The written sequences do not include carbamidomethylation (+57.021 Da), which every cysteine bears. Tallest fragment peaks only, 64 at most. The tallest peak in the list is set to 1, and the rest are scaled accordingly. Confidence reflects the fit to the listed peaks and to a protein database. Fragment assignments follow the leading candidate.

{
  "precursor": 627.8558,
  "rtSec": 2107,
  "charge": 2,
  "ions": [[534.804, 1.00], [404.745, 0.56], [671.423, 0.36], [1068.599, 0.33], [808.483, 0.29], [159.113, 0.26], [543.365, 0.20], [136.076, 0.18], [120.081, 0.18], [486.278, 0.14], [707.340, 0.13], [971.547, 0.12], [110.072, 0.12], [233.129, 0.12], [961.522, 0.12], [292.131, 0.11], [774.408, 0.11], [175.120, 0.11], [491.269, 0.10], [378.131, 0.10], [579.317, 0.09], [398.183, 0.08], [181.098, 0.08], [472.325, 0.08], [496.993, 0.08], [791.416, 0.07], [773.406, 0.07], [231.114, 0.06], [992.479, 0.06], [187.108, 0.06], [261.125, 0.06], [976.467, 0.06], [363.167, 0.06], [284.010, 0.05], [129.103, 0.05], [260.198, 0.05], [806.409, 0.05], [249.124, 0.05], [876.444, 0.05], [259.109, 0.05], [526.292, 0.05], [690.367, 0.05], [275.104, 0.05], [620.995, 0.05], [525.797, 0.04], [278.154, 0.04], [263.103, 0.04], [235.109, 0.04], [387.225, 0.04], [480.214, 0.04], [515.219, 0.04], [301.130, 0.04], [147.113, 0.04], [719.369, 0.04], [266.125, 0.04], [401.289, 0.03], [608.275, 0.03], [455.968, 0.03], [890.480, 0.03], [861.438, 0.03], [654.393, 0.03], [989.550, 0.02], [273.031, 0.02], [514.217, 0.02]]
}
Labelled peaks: 175.120 -> y1 | 401.289 -> y3 | 472.325 -> y4 | 543.365 -> y5 | 671.423 -> y6 | 808.483 -> y7 | 404.745 -> y7(2+) | 971.547 -> y8 | 486.278 -> y8(2+) | 1068.599 -> y9 | 534.804 -> y9(2+) | 187.108 -> b2 | 654.393 -> y6-17 | 526.292 -> y9-17(2+) | 159.113 -> a2 | 233.129 -> PY-28 internal | 261.125 -> PY internal | 266.125 -> HQ internal | 301.130 -> YH internal | 398.183 -> PYH internal | 110.072 -> imm(H) | 136.076 -> imm(Y)
Peptide call: SVPYHQAALLR [99%]
Molecular formula: C57H91N17O15
Calculated monoisotopic mass: 1253.6881 Da
Error: +7.2 ppm
Share of listed intensity explained: 63%
Bonds covered: 8 of 10
Source protein: Junctophilin-4 (JPH4, Q96JJ6)
Organism: Homo sapiens
Measured neutral mass: 1253.697 Da
Residues the ladder does not order: S1-V2

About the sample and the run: Sample: Homo sapiens. Method used for fragmentation: HCD.